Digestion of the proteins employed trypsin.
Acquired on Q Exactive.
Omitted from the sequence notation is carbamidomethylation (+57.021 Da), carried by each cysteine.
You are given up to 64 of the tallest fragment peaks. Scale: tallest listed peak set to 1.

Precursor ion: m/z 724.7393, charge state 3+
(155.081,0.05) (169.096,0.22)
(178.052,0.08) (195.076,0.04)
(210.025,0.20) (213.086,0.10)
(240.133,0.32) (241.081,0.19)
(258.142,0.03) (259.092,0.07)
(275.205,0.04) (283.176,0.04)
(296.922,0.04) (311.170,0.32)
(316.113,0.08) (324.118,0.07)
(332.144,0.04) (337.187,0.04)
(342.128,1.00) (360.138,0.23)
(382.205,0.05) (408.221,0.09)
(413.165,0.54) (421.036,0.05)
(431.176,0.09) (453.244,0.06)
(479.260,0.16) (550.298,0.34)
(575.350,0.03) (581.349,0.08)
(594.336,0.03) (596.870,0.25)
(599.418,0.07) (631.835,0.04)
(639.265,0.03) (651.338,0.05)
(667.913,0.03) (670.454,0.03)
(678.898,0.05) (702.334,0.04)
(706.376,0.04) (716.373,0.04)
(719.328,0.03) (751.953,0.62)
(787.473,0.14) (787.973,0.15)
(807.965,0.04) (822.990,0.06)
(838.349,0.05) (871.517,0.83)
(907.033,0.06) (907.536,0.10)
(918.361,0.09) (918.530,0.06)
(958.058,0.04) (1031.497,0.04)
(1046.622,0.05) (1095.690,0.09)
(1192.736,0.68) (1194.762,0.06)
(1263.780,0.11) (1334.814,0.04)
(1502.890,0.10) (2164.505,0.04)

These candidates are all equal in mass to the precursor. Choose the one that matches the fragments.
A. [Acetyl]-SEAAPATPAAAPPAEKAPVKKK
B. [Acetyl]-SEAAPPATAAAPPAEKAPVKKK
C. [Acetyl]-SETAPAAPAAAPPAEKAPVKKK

The answer is C. Matched b and y ions: 12 for A, 10 for B and 18 for C.

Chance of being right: 0.99
Peak labels: y2 +KK (275.205); y5 +PVK (599.418); y6 +A (670.454); y10 (1095.690); y11 +P (1192.736); y11++ (596.870); y12 +A (1263.780); y13 +A (1334.814); y13++ (667.913); y15 +PA (1502.890); y15++ (751.953); y16++ +A (787.473); y17++ +A (822.990); y18++ +P (871.517); y19++ +A (907.033); b2 +[Acetyl]-SE (259.092); b3 +T (360.138); b4 +A (431.176); b2-H2O (241.081); b3-H2O (342.128); b4-H2O (413.165); a3 (332.144); int(AP) (169.096); int(APA) (240.133); int(EK) (258.142); int(APAA) (311.170); int(PAAP) (337.187); int(PAAPA) (408.221); int(PAAPAA) (479.260); y16++ isotope (787.973); y19++ isotope (907.536)